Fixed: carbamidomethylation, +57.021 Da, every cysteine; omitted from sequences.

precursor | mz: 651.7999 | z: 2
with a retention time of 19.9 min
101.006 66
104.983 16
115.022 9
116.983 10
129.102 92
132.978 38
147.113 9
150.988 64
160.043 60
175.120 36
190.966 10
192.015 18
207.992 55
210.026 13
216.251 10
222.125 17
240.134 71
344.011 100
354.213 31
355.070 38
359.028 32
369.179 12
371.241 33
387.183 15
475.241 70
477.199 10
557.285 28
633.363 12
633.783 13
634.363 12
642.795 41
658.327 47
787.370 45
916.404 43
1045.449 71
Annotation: 175.120 y1 +R; 557.285 y5; 658.327 y6 +T; 787.370 y7 +E; 916.404 y8 +E; 1045.449 y9 +E; 387.183 b3 +EKE; 240.134 b2-H2O; 369.179 b3-H2O; 642.795 precursor-H2O²⁺
Possible peptides:
#1 EKEEETSGHTR (0.99)
Monoisotopic mass: 1301.5848 Da
Intensity explained: 33%
Protein: DNA mismatch repair protein Msh6 (Msh6, P54276)
Species: Mus musculus
Observed mass: 1301.585 Da

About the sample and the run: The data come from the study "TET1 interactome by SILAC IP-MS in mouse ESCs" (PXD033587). Taxon: Mus musculus. The sample: material: embryonic stem cells; silac mix: Tet1 FLAG IP (light) vs empty vector IP (heavy). Protease for the digest: trypsin. Instrument = LTQ Orbitrap Velos; fragmentation = HCD.